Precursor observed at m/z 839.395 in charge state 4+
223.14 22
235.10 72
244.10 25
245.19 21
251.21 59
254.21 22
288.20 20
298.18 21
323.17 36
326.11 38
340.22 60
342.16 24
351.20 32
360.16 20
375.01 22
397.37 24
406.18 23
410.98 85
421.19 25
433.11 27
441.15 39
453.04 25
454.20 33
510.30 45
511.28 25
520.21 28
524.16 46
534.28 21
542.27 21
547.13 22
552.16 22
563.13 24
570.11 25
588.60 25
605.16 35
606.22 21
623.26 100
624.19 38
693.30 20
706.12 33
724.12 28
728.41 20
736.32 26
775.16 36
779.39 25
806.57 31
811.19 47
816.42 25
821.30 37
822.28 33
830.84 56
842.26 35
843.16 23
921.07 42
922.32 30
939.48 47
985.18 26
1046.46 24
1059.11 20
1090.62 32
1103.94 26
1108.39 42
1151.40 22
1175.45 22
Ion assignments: 340.22 is y3 +HLA, 453.04 is y4 +I, 510.30 is y5 +G, 842.26 is y14^2, 1046.46 is y17^2 +DEY, 736.32 is y18^3 +D, 251.21 is b2 +LH, 410.98 is b3 +C[Carbamidomethyl], 524.16 is b4 +I, 724.12 is b6 +VT, 811.19 is b7 +S, 406.18 is b7^2, 939.48 is b8 +Q, 223.14 is a2, 623.26 is y6 or b5
Hits:
* LHC[Carbamidomethyl]IVTSQPLDDEYTQYC[Carbamidomethyl]NEHQIGIHLA, 0.90
PTMs: carbamidomethylation on C3 and carbamidomethylation on C18
Monoisotopic mass: 3353.5445 Da
Intensity explained: 32%
Protein's organism: Bacillus subtilis
Residues whose order the peaks leave open: L1-H2, V5-T6, P9-L10, D12-Y14, T15-I23, H26-A28

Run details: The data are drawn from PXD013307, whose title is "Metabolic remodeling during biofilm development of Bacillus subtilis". organism=Bacillus subtilis subsp. subtilis NCIB 3610 = ATCC 6051 = DSM 10. The sample: strain: NCIB 3610; material: pellicle biofilm cells; time: 32 h. Enzymatic digestion was performed using trypsin. Which fragmentation method? HCD. Fragment masses are of low resolution, good to about 0.5 m/z.